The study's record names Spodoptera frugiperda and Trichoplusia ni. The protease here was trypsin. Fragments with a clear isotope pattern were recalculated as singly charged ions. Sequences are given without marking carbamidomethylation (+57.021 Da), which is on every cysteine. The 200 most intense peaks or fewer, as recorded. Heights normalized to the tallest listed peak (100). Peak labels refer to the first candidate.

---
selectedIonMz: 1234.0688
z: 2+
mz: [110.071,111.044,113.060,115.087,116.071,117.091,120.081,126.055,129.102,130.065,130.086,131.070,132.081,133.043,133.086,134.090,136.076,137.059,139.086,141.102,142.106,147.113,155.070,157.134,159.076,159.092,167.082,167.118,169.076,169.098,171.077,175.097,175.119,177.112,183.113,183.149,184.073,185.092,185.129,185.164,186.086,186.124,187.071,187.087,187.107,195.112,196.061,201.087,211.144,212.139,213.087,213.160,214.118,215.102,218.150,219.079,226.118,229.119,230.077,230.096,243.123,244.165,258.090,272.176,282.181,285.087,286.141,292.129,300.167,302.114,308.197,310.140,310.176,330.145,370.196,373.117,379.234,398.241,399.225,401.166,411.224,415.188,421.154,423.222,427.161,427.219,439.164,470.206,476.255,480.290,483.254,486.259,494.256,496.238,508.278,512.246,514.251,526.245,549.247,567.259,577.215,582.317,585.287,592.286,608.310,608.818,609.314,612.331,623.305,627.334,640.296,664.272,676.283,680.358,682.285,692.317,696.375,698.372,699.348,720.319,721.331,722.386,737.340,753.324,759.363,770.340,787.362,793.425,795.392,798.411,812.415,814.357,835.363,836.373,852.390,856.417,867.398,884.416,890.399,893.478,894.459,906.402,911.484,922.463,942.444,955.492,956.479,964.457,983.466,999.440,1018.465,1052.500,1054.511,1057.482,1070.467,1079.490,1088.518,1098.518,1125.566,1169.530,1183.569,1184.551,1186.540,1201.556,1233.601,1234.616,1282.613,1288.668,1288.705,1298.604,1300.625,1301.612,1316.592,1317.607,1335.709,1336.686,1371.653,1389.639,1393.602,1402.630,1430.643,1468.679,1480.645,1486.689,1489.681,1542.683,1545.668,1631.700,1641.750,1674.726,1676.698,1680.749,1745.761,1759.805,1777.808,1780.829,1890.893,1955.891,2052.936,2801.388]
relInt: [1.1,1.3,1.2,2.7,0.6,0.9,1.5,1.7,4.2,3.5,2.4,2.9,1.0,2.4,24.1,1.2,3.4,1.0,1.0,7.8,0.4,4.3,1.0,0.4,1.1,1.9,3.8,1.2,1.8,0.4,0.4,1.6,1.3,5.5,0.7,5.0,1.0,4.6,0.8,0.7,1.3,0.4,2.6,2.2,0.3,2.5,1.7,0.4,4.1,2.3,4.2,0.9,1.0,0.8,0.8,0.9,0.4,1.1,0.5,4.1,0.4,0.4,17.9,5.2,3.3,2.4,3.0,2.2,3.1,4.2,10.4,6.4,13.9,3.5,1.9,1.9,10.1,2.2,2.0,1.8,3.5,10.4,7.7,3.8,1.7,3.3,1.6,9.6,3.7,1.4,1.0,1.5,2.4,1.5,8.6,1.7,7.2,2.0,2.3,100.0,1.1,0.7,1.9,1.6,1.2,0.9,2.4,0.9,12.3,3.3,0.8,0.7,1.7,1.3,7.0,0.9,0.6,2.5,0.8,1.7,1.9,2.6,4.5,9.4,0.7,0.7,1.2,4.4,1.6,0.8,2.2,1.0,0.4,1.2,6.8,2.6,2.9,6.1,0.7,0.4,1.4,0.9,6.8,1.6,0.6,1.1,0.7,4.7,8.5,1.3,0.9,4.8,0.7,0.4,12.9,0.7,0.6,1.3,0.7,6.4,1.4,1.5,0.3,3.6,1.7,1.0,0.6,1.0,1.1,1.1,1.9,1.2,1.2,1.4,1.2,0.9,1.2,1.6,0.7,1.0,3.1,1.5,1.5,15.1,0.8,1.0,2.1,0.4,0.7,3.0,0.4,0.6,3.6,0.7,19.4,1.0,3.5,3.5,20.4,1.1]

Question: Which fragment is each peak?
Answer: y1 (147.113) | y2 (310.176) | y3 (470.206) | y4 (567.259) | y5 (682.285) | y6 (753.324) | y7 (852.390) | y9 (1070.467) | y10 (1169.530) | y11 (1316.592) | y12 (1430.643) | y13 (1545.668) | y14 (1674.726) | y15 (1745.761) | y17 (1955.891) | y18 (2052.936) | b2 (300.167) | b4 (512.246) | b6 (722.386) | b7 (793.425) | b8 (922.463) | b11 (1298.604) | y1-18 (129.102) | y1-17 (130.086) | y4-18 (549.247) | y5-18 (664.272) | y7-17 (835.363) | y18-17^2+ (1018.465) | a2 (272.176) | int. LA-28 (157.134) | int. AD-28 (159.076) | int. PP-28 (167.118) | int. VS-18 (169.098) | int. PL-28 (183.149) | int. DP-28 (185.092) | int. LA (185.129) | int. AD (187.071) | int. VS (187.107) | int. PP (195.112) | int. AE (201.087) | int. PL (211.144) | int. DP (213.087) | int. SM (219.079) | int. DN (230.077) | int. PC-28 (230.096) | int. PC (258.090) | int. PLA (282.181) | int. VAD (286.141) | int. WD (302.114) | int. PPL (308.197) | int. DPP (310.140) | int. DPC (373.117) | int. PPLA (379.234) | int. PLAE (411.224) | int. PCY (421.154) | int. DPPL (423.222) | int. PPLAE (508.278) | int. PPLAED (623.305) | int. PLAEDN (640.296) | imm. F (120.081) | imm. C(cam) (133.043) | imm. Y (136.076) | imm. W (159.092)

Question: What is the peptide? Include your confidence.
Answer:
* LWDPPLAEDNFVSMVADPCYK (0.99)